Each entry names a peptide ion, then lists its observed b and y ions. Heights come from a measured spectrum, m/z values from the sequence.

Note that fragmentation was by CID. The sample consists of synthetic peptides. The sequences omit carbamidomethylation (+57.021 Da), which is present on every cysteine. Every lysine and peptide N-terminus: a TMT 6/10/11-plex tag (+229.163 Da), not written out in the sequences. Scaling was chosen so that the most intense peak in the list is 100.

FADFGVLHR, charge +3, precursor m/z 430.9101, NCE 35
156.593; 4 = y2^2+ / 175.119; 9 = y1 / 213.135; 12 = y3^2+
262.669; 9 = y4^2+ / 291.180; 18 = y5^2+ / 312.178; 32 = y2
364.714; 100 = y6^2+ / 448.276; 3 = b2 / 524.330; 15 = y4
558.806; 10 = b8^2+ / 563.303; 77 = b3 / 581.352; 22 = y5
710.371; 9 = b4 / 728.420; 1 = y6 / 767.393; 43 = b5
866.461; 14 = b6 / 979.545; 2 = b7

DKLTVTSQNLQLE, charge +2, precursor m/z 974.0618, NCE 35
345.197; 8 = b1 / 558.855; 3 = b6^2+ / 602.371; 2 = b7^2+
616.330; 1 = y5 / 666.400; 9 = b8^2+ / 702.455; 4 = b2
723.422; 55 = b9^2+ / 744.389; 4 = y6 / 779.964; 59 = b10^2+
815.539; 10 = b3 / 831.421; 3 = y7 / 843.993; 100 = b11^2+
900.535; 93 = b12^2+ / 916.587; 10 = b4 / 932.468; 5 = y8
1015.655; 14 = b5 / 1031.537; 2 = y9 / 1116.703; 8 = b6
1132.584; 2 = y10 / 1203.735; 5 = b7 / 1245.668; 1 = y11
1331.793; 7 = b8 / 1445.836; 4 = b9 / 1558.921; 7 = b10
1602.926; 6 = y12

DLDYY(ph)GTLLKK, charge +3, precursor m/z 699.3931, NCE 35
345.197; 44 = b1 / 367.270; 19 = y2^2+ / 376.276; 69 = y1
423.812; 33 = y3^2+ / 458.281; 16 = b2 / 480.355; 21 = y4^2+
530.878; 7 = y5^2+ / 559.389; 14 = y6^2+ / 573.308; 100 = b3
680.904; 59 = y7^2+ / 733.534; 18 = y2 / 736.371; 13 = b4
762.436; 95 = y8^2+ / 819.949; 33 = y9^2+ / 846.618; 15 = y3
860.952; 38 = b10^2+ / 876.491; 67 = y10^2+ / 959.702; 6 = y4
979.401; 7 = b5 / 1036.423; 4 = b6 / 1117.771; 2 = y6
1137.470; 4 = b7 / 1250.554; 3 = b8 / 1363.638; 4 = b9

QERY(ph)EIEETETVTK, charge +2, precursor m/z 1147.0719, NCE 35
358.229; 6 = b1 / 376.276; 21 = y1 / 477.323; 28 = y2
487.271; 8 = b2 / 576.392; 7 = y3 / 629.289; 9 = b7^2+
643.372; 8 = b3 / 677.440; 19 = y4 / 693.811; 3 = b8^2+
744.334; 3 = b9^2+ / 806.482; 7 = y5 / 808.856; 4 = b10^2+
825.889; 2 = y11^2+ / 859.380; 5 = b11^2+ / 886.402; 11 = b4
903.940; 18 = y12^2+ / 907.530; 24 = y6 / 908.914; 1 = b12^2+
959.438; 15 = b13^2+ / 968.461; 3 = y13^2+ / 1015.445; 15 = b5
1036.572; 21 = y7 / 1128.529; 100 = b6 / 1165.615; 9 = y8
1257.571; 25 = b7 / 1278.699; 12 = y9 / 1386.614; 17 = b8
1407.742; 4 = y10 / 1487.662; 3 = b9 / 1616.704; 17 = b10
1650.771; 3 = y11 / 1717.752; 3 = b11 / 1806.872; 8 = y12
1816.820; 4 = b12 / 1917.868; 4 = b13 / 1935.915; 5 = y13

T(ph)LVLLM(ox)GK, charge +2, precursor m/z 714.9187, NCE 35
376.276; 51 = y1 / 411.184; 41 = b1 / 433.297; 52 = y2
453.288; 2 = y6^2+ / 509.830; 5 = y7^2+ / 524.268; 21 = b2
580.333; 45 = y3 / 623.337; 100 = b3 / 693.417; 82 = y4
736.421; 45 = b4 / 806.501; 96 = y5 / 849.505; 38 = b5
905.569; 40 = y6 / 996.540; 16 = b6 / 1018.653; 74 = y7
1053.562; 9 = b7

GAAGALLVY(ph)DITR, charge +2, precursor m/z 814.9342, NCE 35
276.167; 4 = y2 / 287.192; 10 = b1 / 358.229; 17 = b2
389.251; 34 = y3 / 429.266; 17 = b3 / 486.287; 19 = b4
504.278; 5 = y4 / 557.324; 34 = b5 / 572.294; 1 = y9^2+
670.409; 51 = b6 / 671.842; 13 = y12^2+ / 747.307; 17 = y5
783.493; 100 = b7 / 846.376; 18 = y6 / 882.561; 30 = b8
959.460; 34 = y7 / 1072.544; 20 = y8 / 1125.591; 9 = b9
1143.581; 12 = y9 / 1200.602; 26 = y10 / 1240.618; 47 = b10
1271.640; 16 = y11 / 1342.677; 6 = y12 / 1353.702; 9 = b11
1454.749; 5 = b12